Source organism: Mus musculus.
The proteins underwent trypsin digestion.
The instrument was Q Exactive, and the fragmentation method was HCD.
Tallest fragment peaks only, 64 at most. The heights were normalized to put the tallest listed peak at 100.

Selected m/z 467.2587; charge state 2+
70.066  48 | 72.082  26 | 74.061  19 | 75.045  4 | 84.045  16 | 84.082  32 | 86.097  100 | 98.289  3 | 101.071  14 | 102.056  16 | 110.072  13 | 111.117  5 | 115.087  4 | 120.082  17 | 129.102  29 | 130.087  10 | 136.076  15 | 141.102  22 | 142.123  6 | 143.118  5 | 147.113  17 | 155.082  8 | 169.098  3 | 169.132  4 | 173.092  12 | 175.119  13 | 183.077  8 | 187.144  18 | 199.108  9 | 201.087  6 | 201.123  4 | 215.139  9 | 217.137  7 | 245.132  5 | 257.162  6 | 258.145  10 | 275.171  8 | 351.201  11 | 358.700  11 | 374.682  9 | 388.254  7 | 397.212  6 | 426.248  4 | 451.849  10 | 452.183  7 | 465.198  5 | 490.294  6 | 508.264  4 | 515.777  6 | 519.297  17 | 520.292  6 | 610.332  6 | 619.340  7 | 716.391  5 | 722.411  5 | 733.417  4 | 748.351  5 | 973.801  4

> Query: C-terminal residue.
Lysine (K).

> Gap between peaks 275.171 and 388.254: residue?
Delta = 113.083; match: leucine or isoleucine (L/I) (residue mass 113.084).

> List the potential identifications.
  EATIMIQK [very strong]

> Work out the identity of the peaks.
147.113 is y1, 275.171 is y2, 388.254 is y3, 519.297 is y4, 733.417 is y6, 201.087 is b2, 129.102 is y1-H2O, 130.087 is y1-NH3, 257.162 is y2-H2O, 258.145 is y2-NH3, 716.391 is y6-NH3, 358.700 is y6-NH3(2+), 183.077 is b2-H2O, 397.212 is b4-H2O, 102.056 is a1, 173.092 is a2, 74.061 is imm(T), 84.045 is imm(E-H2O), 84.082 is imm(K-NH3), 86.097 is imm(L/I), 101.071 is imm(Q)

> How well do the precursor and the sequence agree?
Using the theoretical m/z of 467.2573, one obtains an error of +2.9 ppm.

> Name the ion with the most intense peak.
At m/z 86.097: imm(L/I), corresponding to the immonium ion of leucine or isoleucine.